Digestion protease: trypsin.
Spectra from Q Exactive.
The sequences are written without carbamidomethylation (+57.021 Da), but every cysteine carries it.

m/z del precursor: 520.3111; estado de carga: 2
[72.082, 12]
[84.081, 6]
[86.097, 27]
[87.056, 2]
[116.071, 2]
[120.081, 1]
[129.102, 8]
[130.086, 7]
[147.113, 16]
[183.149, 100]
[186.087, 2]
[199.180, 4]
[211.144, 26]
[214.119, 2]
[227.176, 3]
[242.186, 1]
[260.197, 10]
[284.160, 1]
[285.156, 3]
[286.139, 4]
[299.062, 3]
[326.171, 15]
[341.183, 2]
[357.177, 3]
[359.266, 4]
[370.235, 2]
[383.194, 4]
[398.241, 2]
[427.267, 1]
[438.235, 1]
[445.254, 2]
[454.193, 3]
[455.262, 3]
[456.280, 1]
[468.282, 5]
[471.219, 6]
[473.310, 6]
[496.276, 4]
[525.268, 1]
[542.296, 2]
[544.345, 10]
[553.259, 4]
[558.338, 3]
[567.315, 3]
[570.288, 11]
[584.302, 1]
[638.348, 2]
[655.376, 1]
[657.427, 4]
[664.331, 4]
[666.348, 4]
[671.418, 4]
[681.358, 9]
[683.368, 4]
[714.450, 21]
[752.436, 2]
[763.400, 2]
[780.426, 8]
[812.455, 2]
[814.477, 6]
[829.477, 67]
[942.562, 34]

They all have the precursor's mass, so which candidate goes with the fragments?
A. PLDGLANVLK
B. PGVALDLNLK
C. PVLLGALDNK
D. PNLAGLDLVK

Answer: A
The matched b and y ions number 16 for A, 4 for B, 2 for C and 4 for D.

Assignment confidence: confident, 99%
Peaks accounted for: 183.149 = a2, 829.477 = y8, 942.562 = y9, 86.097 = immonium L/I, 211.144 = b2, 714.450 = y7, 147.113 = y1, 326.171 = b3, 72.082 = immonium V, 260.197 = y2, 544.345 = y5, 681.358 = b7, 129.102 = y1-H2O, 780.426 = b8, 130.086 = y1-NH3, 84.081 = immonium K-NH3, 473.310 = y4, 468.282 = a5, 383.194 = b4, 664.331 = b7-NH3, 286.139 = internal LDG, 359.266 = y3, 657.427 = y6, 496.276 = b5, 285.156 = internal ANV, 567.315 = b6, 357.177 = internal DGLA, 812.455 = y8-NH3, 398.241 = internal LANV, 186.087 = internal AN, 763.400 = b8-NH3, 87.056 = immonium N, 214.119 = internal NV, 242.186 = y2-H2O, 456.280 = y4-NH3